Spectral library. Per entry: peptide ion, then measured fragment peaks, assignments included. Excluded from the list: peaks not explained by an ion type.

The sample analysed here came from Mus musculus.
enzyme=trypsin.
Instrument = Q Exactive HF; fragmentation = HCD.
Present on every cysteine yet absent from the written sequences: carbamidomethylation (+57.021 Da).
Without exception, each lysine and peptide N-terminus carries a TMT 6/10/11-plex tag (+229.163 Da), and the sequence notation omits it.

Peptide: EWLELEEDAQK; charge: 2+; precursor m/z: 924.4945
1489.770 / 2 (y10)
1303.695 / 2 (y9)
1273.616 / 9 (b8)
1190.609 / 5 (y8)
1158.587 / 3 (b7)
1061.567 / 5 (y7)
1029.546 / 7 (b6)
948.483 / 6 (y6)
900.503 / 9 (b5)
872.508 / 2 (a5)
819.441 / 6 (y5)
801.430 / 1 (y5-H2O)
787.420 / 28 (b4)
759.425 / 7 (a4)
690.398 / 6 (y4)
658.376 / 14 (b3)
630.382 / 5 (a3)
575.372 / 27 (y3)
545.292 / 34 (b2)
517.297 / 11 (a2)
504.334 / 10 (y2)
487.308 / 4 (y2-NH3)
486.323 / 1 (y2-H2O)
429.213 / 3 (int. WLE)
376.275 / 29 (y1)
359.212 / 48 (b1)
331.217 / 21 (a1)
300.171 / 4 (int. WL)
272.176 / 3 (int. WL-CO)
243.134 / 3 (int. LE)
230.170 / 100 (intact tag)
215.139 / 2 (int. LE-CO)
159.092 / 6 (imm W)
Confidence: 99%